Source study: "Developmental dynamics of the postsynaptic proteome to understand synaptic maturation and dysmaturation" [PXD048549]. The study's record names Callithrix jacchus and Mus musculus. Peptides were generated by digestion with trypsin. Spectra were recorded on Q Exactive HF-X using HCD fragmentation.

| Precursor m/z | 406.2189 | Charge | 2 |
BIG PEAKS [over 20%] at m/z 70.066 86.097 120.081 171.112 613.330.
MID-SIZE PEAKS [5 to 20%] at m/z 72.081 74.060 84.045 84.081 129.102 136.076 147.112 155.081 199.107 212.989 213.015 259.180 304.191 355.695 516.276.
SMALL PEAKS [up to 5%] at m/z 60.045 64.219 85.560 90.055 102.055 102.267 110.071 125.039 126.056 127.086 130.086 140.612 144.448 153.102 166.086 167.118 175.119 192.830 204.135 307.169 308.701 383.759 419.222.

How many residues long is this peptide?
Peptide length = 8 residues.

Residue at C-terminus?
It is lysine (K).

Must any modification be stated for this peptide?
No reportable modification.

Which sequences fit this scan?
TPPPSQGK
Match confidence: 99%

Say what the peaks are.
immonium S (60.05), immonium P (70.07), a1 (74.06), immonium Q-NH3 (84.05), immonium K-NH3 (84.08), y1-H2O (129.10), y1-NH3 (130.09), y1 (147.11), a2 (171.11), b2 (199.11), y2 (204.14), y6++ (307.17), y7++ (355.70), y4 (419.22), y5 (516.28), y6 (613.33)

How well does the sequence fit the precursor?
Calculated m/z: 406.2191; error: -0.4 ppm.

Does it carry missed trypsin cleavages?
None.

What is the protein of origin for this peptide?
Myelin basic protein (Mbp, P04370, Mus musculus), residues 229 to 236; number of other genes with the same peptide: 1.